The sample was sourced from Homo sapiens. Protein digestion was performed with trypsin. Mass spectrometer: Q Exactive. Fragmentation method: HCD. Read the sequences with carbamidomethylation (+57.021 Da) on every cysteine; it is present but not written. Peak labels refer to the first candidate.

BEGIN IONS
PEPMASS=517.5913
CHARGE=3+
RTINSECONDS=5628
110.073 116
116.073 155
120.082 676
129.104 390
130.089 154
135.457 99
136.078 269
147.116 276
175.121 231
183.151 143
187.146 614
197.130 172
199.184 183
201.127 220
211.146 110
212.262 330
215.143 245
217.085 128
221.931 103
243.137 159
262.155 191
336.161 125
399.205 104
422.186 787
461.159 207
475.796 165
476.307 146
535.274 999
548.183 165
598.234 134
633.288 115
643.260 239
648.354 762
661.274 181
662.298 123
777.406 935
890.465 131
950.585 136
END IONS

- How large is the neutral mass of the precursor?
  The neutral mass is 1549.752 Da, from (m/z − 1.00728) × 3.

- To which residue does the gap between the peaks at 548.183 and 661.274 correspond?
  Subtraction gives 113.091, which matches the residue mass of leucine or isoleucine (L/I) (113.084).

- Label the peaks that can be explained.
  y1: 175.12
y2: 262.16
y3: 422.19
y4: 535.27
y5: 648.35
y6: 777.41
y7: 890.47
b2: 217.09
b4: 461.16
b5: 548.18
b6: 661.27
b6-H2O: 643.26
internal SL: 201.13
internal IE-CO: 215.14
internal IE: 243.14

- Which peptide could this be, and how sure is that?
  1. TDEDSLIEIICSR - 0.99

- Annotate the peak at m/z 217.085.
  The m/z 217.085 peak is b2, meaning the first 2 residues (TD), charge 1+.

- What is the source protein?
  Annexin A2 (ANXA2, P07355), residues 123 to 135 (shared; other genes: 1).

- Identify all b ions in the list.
  b2, b4, b5 and b6.